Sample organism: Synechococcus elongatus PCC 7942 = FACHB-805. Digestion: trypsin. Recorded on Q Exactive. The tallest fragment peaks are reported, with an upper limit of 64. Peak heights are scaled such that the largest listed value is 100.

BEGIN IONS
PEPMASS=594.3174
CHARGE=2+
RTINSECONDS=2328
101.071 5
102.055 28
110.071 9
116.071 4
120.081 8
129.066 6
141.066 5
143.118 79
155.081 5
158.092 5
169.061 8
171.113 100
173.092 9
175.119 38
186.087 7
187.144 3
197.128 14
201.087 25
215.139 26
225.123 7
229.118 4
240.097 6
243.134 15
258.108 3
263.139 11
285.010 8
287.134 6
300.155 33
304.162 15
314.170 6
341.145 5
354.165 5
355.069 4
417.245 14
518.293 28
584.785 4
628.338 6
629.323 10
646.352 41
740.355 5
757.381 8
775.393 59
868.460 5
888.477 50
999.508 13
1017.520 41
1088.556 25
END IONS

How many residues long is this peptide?
Number of residues: 10.

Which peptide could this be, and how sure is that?
1. VAELEQTLER 99%

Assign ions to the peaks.
- 175.119: y_1
- 304.162: y_2
- 417.245: y_3
- 518.293: y_4
- 646.352: y_5
- 775.393: y_6
- 888.477: y_7
- 1017.520: y_8
- 1088.556: y_9
- 171.113: b_2
- 300.155: b_3
- 158.092: y_1-NH3
- 287.134: y_2-NH3
- 628.338: y_5-H2O
- 629.323: y_5-NH3
- 757.381: y_6-H2O
- 999.508: y_8-H2O
- 143.118: a_2
- 173.092: internal-AE-CO
- 187.144: internal-TL-CO
- 197.128: internal-TL-H2O
- 201.087: internal-AE
- 215.139: internal-TL
- 225.123: internal-EL-H2O
- 240.097: internal-EQ-H2O
- 243.134: internal-EL
- 258.108: internal-EQ
- 314.170: internal-AEL
- 101.071: immonium Q
- 102.055: immonium E

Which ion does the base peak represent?
m/z 171.113: b_2, the first 2 residues (VA), charge 1+.

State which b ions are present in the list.
b2 and b3.

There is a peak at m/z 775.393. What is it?
The peak at m/z 775.393 is y_6: the last 6 residues (EQTLER), charge 1+.